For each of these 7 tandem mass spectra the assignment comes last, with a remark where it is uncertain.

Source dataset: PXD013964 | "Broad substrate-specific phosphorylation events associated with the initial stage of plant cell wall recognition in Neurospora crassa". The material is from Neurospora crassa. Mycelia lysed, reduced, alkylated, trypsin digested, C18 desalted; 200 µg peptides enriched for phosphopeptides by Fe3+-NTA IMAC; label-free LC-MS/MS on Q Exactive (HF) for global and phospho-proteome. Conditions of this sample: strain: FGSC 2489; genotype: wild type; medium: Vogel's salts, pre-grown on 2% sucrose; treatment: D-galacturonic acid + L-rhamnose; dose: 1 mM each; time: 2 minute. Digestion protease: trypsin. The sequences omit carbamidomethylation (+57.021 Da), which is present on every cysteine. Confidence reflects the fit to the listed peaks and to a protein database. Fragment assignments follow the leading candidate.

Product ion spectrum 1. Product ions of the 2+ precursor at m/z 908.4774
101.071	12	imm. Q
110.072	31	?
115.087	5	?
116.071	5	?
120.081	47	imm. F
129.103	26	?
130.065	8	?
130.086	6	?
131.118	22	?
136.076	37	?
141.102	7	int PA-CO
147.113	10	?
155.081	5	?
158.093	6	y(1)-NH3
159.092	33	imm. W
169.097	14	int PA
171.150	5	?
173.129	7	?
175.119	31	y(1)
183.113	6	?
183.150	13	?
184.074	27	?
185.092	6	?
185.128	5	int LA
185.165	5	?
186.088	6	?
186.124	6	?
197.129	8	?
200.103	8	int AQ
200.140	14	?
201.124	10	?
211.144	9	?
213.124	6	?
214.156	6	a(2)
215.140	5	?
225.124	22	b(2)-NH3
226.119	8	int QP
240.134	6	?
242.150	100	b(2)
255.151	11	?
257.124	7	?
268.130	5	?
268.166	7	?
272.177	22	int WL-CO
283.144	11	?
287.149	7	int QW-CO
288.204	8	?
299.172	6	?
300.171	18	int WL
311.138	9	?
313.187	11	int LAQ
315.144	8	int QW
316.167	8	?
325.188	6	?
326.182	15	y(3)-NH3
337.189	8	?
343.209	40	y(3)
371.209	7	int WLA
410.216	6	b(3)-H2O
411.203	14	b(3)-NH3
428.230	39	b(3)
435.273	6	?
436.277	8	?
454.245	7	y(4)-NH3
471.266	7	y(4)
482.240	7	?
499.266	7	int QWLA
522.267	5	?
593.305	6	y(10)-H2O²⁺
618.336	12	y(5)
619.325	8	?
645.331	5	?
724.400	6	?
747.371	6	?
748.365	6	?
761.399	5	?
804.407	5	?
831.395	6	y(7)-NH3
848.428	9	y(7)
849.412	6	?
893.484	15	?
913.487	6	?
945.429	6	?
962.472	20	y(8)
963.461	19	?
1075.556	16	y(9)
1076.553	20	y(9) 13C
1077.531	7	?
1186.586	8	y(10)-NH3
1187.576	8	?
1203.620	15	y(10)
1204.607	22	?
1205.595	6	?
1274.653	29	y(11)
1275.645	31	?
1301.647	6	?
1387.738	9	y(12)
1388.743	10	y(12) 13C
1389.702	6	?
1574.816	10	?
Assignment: IQWLAQLNTEFQPAR with an M+1 precursor (85%)
Species: Neurospora crassa; Precursor neutral mass: 1814.940 Da (M+1 peak)

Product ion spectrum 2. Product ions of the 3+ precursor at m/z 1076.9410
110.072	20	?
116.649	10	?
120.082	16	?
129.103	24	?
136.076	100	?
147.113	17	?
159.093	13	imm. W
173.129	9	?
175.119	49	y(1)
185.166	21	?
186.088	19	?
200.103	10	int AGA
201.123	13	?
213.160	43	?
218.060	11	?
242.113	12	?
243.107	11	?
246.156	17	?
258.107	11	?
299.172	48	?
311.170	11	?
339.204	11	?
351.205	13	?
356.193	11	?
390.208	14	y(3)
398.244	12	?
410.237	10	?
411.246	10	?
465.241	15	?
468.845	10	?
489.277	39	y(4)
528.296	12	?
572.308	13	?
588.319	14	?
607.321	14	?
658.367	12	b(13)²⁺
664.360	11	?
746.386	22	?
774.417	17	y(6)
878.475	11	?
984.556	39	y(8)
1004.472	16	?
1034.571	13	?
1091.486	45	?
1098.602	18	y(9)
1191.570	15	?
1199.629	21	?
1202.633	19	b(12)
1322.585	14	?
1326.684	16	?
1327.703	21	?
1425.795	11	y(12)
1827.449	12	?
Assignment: KLTTVESMIAGAIAGSATVILTNPIWVVNTR with an M+2 precursor (90%)
Species: Neurospora crassa; Precursor neutral mass: 3227.801 Da (M+2 peak)

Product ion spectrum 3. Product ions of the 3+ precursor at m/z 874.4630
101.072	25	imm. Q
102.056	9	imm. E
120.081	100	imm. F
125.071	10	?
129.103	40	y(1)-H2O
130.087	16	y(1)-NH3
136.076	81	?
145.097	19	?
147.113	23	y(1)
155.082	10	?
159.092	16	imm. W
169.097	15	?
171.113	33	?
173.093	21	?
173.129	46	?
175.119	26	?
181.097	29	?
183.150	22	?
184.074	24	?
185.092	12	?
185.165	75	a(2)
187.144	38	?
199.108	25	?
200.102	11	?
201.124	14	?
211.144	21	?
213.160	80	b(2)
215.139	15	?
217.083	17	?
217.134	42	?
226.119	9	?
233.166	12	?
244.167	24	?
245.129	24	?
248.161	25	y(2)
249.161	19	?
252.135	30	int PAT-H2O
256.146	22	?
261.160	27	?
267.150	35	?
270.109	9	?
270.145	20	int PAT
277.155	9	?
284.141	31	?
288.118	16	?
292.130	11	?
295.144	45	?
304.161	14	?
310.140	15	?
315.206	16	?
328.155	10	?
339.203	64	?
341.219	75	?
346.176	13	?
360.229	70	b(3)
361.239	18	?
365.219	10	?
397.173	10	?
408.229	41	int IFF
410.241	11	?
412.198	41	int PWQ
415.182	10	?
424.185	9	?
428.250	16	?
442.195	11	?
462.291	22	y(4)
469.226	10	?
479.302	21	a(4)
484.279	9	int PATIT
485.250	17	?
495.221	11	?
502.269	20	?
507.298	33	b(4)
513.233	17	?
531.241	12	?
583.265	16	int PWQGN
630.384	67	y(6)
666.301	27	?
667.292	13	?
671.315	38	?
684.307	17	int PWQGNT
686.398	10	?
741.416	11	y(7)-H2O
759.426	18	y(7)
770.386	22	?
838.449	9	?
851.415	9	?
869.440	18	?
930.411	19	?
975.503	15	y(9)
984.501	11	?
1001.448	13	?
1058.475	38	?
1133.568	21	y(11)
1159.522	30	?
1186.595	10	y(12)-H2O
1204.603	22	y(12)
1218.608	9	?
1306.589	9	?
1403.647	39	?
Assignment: VIFFLPWQGNTIAGTTDEPATITK with an M+1 precursor (90%)
Species: Neurospora crassa; Precursor neutral mass: 2620.367 Da (M+1 peak)

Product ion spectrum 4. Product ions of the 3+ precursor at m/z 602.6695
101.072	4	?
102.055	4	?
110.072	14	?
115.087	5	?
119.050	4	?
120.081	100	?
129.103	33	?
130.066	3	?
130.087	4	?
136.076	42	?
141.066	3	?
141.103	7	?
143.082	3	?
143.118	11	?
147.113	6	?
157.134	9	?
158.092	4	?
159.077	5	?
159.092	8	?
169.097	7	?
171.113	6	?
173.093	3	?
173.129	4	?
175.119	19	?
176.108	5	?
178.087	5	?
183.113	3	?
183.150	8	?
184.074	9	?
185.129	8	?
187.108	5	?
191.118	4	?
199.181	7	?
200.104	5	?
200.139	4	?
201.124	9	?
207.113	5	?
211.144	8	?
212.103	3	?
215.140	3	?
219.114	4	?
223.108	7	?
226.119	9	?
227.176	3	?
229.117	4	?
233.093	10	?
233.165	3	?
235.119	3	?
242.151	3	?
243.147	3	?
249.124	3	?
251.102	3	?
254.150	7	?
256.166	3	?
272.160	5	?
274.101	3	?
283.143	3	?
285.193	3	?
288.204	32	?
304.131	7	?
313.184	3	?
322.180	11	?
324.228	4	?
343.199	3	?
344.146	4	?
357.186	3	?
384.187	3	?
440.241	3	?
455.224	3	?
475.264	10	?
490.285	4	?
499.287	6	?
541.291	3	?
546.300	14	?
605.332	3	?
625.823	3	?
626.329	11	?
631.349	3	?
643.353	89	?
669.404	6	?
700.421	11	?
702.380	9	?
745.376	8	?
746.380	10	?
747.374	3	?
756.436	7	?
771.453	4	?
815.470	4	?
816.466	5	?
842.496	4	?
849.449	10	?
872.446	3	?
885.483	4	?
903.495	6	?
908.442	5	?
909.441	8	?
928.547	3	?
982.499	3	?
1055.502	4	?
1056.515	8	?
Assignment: none found
Precursor neutral mass: 1804.987 Da

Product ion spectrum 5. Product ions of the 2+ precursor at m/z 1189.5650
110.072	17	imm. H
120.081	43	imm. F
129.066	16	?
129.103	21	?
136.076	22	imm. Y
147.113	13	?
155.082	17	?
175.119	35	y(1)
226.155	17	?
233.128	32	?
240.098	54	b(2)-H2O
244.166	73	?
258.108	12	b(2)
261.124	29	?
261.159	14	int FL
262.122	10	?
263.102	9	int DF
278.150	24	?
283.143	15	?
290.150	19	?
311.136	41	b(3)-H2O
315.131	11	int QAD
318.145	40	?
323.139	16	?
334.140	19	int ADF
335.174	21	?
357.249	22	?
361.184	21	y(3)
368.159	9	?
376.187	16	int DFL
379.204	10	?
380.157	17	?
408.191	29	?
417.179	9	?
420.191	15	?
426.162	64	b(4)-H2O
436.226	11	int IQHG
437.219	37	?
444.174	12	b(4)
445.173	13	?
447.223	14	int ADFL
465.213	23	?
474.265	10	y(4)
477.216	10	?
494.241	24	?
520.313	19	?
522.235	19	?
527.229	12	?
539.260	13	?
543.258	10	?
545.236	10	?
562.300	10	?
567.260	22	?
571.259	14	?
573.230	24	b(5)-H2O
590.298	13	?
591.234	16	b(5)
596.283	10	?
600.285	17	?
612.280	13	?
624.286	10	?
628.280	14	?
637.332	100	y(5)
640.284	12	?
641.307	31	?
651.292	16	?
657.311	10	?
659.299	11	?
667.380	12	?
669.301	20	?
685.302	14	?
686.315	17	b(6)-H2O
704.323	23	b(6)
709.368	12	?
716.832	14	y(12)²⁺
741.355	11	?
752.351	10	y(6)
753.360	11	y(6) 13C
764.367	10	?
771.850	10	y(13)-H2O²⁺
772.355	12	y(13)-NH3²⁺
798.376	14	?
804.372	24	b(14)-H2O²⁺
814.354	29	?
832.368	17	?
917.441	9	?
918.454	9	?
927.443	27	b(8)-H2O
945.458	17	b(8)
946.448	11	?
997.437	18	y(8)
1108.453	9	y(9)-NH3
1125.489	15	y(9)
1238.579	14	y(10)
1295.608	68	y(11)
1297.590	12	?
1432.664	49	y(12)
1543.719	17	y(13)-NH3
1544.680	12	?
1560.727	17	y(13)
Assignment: EQADFLIQHGLQNMDYLGER with an M+1 precursor (98%)
Species: Neurospora crassa; Precursor neutral mass: 2377.115 Da (M+1 peak)

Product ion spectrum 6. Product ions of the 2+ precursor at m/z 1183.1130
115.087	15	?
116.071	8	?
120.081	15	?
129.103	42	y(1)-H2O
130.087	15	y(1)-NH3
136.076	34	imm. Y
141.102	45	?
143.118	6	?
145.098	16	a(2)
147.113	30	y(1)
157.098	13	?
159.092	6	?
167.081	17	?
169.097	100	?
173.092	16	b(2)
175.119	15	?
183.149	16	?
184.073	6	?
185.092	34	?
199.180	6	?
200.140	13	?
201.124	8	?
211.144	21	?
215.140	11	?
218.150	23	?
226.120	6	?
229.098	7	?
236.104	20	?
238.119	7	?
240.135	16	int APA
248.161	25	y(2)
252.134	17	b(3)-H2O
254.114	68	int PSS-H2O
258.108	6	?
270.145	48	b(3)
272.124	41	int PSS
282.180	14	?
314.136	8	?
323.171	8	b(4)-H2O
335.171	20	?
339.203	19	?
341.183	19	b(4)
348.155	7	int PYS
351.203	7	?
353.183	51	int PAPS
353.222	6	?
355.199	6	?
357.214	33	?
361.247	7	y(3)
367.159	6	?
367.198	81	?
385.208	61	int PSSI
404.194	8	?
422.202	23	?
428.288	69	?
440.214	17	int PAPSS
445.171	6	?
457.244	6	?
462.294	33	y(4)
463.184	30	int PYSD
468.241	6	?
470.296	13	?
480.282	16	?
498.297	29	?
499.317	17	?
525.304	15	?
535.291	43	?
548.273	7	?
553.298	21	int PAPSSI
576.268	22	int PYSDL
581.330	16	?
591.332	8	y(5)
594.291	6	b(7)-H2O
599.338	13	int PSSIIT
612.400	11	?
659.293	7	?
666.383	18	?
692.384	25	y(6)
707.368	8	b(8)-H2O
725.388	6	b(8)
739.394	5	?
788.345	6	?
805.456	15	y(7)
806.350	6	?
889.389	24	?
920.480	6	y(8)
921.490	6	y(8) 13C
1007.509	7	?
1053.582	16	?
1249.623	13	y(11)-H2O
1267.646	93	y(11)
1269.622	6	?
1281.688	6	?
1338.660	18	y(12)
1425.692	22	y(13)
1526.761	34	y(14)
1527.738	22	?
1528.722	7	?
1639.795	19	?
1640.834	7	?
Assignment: TAPAPSSIITSAPYSDLTETLTK with an M+1 precursor (99%)
Species: Neurospora crassa; Precursor neutral mass: 2364.211 Da (M+1 peak)

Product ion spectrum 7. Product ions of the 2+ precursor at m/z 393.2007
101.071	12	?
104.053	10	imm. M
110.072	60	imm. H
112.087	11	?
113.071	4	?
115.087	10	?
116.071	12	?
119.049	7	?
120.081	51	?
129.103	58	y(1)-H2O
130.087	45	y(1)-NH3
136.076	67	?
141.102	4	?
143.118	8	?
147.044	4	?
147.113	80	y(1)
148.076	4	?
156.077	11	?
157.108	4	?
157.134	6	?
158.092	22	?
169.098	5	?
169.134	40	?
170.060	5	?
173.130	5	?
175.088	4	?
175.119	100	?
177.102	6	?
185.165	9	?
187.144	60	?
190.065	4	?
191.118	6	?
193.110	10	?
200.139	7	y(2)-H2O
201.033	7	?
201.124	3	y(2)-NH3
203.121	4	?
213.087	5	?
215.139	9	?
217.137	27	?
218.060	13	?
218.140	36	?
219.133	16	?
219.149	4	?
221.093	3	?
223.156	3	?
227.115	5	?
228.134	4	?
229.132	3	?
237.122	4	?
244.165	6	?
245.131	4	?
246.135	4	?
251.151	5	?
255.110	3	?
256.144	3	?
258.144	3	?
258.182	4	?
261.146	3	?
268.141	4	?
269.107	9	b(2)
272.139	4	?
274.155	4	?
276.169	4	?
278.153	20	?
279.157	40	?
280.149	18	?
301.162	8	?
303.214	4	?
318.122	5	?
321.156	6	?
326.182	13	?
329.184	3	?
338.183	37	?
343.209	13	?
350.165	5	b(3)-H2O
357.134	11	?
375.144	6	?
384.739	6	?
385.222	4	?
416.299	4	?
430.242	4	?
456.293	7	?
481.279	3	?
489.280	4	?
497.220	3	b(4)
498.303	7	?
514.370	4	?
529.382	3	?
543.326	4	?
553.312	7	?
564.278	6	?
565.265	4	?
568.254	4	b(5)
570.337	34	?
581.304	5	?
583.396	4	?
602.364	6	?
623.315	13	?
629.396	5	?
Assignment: HMVEAAK (40%)
Precursor neutral mass: 784.387 Da